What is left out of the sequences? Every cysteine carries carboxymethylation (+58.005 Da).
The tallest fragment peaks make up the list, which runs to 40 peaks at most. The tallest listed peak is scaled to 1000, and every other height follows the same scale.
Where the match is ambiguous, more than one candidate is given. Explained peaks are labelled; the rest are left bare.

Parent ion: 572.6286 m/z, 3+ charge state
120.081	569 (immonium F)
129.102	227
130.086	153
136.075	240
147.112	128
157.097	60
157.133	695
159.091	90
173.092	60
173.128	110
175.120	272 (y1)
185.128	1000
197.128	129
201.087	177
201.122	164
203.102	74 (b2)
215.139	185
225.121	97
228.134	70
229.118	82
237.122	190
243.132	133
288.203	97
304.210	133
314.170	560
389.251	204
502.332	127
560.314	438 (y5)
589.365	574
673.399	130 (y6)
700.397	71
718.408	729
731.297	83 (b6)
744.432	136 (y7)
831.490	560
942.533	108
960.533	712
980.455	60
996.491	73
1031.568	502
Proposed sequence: TTFEHDIQALGTQVR
Est. probability: 0.90
Modified residues: none
Backbone bonds with an ion: 6 of 14
Precursor neutral mass: 1714.864 Da
Order not shown by the fragments: F3-D6, I7-Q8, G11-V14

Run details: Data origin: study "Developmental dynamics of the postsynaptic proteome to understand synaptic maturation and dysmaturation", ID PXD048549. Species in the dataset: Callithrix jacchus and Mus musculus. Recorded for this sample: health: normal; time: adult; extract: postsynaptic density fraction. Proteins were digested with trypsin. Instrument: Q Exactive HF-X, HCD.